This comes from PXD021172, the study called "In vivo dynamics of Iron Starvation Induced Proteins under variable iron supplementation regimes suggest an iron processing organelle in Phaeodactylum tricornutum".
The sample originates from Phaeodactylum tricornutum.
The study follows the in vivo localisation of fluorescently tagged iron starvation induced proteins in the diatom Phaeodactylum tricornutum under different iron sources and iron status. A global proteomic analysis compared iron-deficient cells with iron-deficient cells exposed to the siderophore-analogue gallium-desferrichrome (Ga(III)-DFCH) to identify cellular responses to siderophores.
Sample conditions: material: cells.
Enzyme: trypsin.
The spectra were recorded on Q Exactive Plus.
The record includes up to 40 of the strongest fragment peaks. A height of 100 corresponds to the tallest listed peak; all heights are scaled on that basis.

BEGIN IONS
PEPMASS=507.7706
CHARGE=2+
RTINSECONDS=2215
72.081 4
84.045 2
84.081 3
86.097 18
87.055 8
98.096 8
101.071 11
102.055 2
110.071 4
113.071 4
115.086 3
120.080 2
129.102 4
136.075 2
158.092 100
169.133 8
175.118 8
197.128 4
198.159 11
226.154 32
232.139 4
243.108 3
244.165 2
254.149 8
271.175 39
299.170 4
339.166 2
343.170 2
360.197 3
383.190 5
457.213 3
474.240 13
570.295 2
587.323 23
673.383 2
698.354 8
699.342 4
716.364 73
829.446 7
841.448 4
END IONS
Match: (cam)-GAIEGNQIR (confidence 0.75); another sequence or form (confidence 0.25)
Precursor neutral mass: 1013.527 Da
Identified fragments:
y1 +R 175.12
y5 587.32
y6 +E 716.36
y7 +I 829.45
b3 +(cam)-GAI 299.17
y5-NH3 570.30
y6-H2O 698.35
y6-NH3 699.34
a1 87.06
a2 158.09
a3 271.18
internal NQ 243.11
Imm-E-H2O 84.05
Imm-L/I 86.10
Imm-Q 101.07
Imm-E 102.06